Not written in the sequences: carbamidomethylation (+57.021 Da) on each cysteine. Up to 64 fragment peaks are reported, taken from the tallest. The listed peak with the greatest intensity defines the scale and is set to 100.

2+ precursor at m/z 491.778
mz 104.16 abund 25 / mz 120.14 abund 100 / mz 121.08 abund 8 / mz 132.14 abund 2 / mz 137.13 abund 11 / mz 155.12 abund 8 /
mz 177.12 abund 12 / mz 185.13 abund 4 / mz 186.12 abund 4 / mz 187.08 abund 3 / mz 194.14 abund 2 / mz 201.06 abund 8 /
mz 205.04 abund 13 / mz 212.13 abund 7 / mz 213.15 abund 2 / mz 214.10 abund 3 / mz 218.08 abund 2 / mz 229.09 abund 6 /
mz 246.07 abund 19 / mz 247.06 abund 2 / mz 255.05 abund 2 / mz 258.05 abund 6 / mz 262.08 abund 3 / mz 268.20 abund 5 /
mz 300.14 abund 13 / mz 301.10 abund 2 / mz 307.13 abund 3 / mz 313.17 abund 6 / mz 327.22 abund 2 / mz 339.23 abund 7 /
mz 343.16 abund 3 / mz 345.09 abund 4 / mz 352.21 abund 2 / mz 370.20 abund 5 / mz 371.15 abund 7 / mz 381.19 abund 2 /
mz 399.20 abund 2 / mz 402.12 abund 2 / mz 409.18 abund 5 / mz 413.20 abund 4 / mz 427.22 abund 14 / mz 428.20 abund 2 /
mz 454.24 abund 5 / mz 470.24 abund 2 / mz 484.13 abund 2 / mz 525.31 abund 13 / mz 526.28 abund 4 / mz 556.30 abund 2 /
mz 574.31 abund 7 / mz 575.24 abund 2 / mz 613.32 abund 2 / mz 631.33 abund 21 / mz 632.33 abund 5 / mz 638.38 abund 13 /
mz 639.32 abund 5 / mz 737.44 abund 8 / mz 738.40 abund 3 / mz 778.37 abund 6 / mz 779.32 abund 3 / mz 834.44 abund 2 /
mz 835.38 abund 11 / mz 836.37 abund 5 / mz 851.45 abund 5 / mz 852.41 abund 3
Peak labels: y1 +K[Label:13C(6)15N(2)] 155.12 | y2 +L 268.20 | y3 +A 339.23 | y4 +D 454.24 | y5 +A 525.31 | y6 +L 638.38 | y7 +V 737.44 | y8 +N 851.45 | b2 +MN 246.07 | b3 +V 345.09 | y1-H2O 137.13 | y8-NH3 834.44 | b2-NH3 229.09 | b3-H2O 327.22 | a2 218.08 | y5 13C 526.28 | y6 13C 639.32 | y7 13C 738.40 | y8 13C 852.41
Peptide: MNVLADALK[Label:13C(6)15N(2)] (99%)
Mods: a heavy SILAC label on K9 | Bond coverage: 8 of 8 | Protein match: Small ribosomal subunit protein uS8 (RPS15A, P62244) | Location: 4-12 | Protein's organism: Homo sapiens | Measured neutral mass: 981.541 Da | Stretches of unproven order: none

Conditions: The sample material stems from Homo sapiens. The mass spectrometer was Orbitrap Fusion. Expect fragment mass errors of up to 0.5 m/z.